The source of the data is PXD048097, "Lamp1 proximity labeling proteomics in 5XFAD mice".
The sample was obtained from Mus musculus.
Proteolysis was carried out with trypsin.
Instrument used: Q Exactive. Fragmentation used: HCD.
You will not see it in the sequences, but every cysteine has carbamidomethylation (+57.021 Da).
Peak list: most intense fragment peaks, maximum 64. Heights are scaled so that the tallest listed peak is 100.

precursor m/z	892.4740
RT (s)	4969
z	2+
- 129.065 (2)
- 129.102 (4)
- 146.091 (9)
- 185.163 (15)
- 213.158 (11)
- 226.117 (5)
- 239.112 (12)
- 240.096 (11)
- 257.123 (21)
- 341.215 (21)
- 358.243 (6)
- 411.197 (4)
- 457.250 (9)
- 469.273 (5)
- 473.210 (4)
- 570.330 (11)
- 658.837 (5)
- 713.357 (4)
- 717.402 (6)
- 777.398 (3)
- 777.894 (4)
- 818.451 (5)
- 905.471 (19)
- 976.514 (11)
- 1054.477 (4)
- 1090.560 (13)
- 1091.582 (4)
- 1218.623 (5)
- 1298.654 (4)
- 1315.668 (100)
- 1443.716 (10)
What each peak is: 457.25 y4+ | 570.33 y5+ +I | 717.40 y6+ +F | 818.45 y7+ +T | 905.47 y8+ +S | 976.51 y9+ +A | 1090.56 y10+ +N | 1218.62 y11+ +Q | 1315.67 y12+ +P | 1443.72 y13+ +Q | 213.16 b2+ +LV | 341.22 b3+ +Q | 469.27 b4+ +Q | 1298.65 y12-NH3+ | 713.36 y13-H2O++ | 777.40 y14-H2O++ | 777.89 y14-NH3++ | 185.16 a2+ | 226.12 QP internal | 257.12 QQ internal | 411.20 PQNA internal
Best candidate: LVQQPQNASTFINRPA - firm
Modifications: none; Monoisotopic mass: 1782.9377 Da; Matched intensity: 83%; Cleavages seen: 11 of 15; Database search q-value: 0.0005; Protein's organism: Mus musculus; Observed mass: 1782.933 Da; Termini: one end was not made by the enzyme; Stretches of unproven order: L1-V2, N13-A16